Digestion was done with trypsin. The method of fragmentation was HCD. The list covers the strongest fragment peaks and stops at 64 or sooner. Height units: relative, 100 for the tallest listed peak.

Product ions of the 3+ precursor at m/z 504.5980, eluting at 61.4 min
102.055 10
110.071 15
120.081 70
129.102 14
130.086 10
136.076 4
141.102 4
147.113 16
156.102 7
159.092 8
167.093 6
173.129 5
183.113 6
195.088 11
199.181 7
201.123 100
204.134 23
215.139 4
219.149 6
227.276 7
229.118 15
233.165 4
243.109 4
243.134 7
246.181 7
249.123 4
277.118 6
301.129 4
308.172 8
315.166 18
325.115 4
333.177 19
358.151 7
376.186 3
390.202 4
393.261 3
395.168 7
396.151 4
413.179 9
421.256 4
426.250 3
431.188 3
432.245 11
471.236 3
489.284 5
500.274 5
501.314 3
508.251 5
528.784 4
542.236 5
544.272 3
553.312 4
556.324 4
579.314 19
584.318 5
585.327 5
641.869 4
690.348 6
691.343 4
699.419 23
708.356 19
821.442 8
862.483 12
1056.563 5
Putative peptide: ISTGGGAFLEFVEGK - firm, 99%
Modifications: none | Error: +3.6 ppm | Cleavages seen: 9 of 14 | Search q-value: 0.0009 | Specificity: one end was not made by the enzyme | Stretches of unproven order: I1-S2, T3-A7
Identified fragments: b2 201.123, immonium F 120.081, y2 204.134, y5 579.314, y3 333.177, y6 708.356, y3-H2O 315.166, y1 147.113, internal-VE 229.118, y1-H2O 129.102, y4 432.245, immonium E 102.055, y1-NH3 130.086, y7 821.442, internal-LE 243.134, y6-H2O 690.348, b2-H2O 183.113, y3²⁺ 167.093, internal-EF 277.118, a2 173.129, internal-LE-CO 215.139, b8 691.343, internal-EF-CO 249.123, internal-GGGA 243.109, internal-FLE 390.202, internal-EFV 376.186, b7 544.272